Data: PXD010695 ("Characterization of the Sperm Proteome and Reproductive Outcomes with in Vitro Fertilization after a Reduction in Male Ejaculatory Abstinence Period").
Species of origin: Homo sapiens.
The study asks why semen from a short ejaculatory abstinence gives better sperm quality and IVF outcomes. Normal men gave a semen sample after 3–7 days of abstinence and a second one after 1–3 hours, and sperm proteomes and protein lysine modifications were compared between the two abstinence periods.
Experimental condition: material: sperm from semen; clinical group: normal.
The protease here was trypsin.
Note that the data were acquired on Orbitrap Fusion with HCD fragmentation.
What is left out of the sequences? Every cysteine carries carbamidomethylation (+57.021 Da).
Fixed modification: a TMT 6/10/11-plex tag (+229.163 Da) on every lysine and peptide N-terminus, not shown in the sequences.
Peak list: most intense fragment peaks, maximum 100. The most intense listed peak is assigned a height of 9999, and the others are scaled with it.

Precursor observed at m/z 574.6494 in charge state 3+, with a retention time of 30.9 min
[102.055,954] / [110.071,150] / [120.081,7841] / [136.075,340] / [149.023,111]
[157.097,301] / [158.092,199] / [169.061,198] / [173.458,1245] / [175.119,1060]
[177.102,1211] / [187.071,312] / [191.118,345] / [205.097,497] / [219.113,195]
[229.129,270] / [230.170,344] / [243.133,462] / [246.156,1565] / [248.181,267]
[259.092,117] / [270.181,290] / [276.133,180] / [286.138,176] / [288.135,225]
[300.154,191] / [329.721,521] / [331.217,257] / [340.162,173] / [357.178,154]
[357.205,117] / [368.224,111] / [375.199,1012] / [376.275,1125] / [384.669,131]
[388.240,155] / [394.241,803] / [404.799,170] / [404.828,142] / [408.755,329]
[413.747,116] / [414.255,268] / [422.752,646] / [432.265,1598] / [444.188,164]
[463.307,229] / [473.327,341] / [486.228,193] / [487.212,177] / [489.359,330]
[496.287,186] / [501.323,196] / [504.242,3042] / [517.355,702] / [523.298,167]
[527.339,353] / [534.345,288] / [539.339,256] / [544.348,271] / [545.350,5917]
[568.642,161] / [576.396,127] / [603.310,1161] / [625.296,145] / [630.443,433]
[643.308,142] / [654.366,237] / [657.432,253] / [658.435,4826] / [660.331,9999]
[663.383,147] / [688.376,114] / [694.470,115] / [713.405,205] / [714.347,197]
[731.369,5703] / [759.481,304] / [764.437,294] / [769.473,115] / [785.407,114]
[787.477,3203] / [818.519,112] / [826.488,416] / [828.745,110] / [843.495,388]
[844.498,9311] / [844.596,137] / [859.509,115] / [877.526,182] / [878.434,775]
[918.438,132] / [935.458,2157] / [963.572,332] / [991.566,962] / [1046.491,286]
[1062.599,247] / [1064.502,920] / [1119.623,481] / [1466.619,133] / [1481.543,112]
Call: TTLLEGFAGVEEAR [99%]
Theoretical neutral mass: 1720.9199 Da
Matched intensity: 85%
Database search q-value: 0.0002
Protein: Nuclear pore complex protein Nup214 (NUP214, P35658)
Location: 770-783
Taxon: Homo sapiens
Peaks accounted for: 102.06: Imm-E, 120.08: Imm-F, 157.10: internal GV, 158.09: y1-NH3, 169.06: internal EG-H2O, 175.12: y1, 177.10: internal GF-CO, 187.07: internal EG, 191.12: internal FA-CO, 205.10: internal GF, 219.11: internal FA, 229.13: y2-NH3, 230.17: whole tag, 243.13: internal LE, 246.16: y2, 259.09: internal EE, 276.13: internal GFA, 286.14: internal GVE, 300.15: internal LEG, 331.22: b1, 357.18: internal AGVE, 375.20: y3, 414.26: b2-H2O, 432.27: b2, 486.23: y4-H2O, 487.21: y4-NH3, 504.24: y4, 517.36: a3, 527.34: b3-H2O, 545.35: b3, 568.64: parent-H2O+++, 603.31: y5, 630.44: a4, 643.31: y6-NH3, 658.44: b4, 660.33: y6, 714.35: y7-NH3, 731.37: y7, 759.48: a5, 769.47: b5-H2O, 787.48: b5, 826.49: b6-H2O, 844.50: b6, 878.43: y8, 918.44: y9-NH3, 935.46: y9, 963.57: a7, 991.57: b7, 1046.49: y10-H2O, 1062.60: b8, 1064.50: y10, 1119.62: b9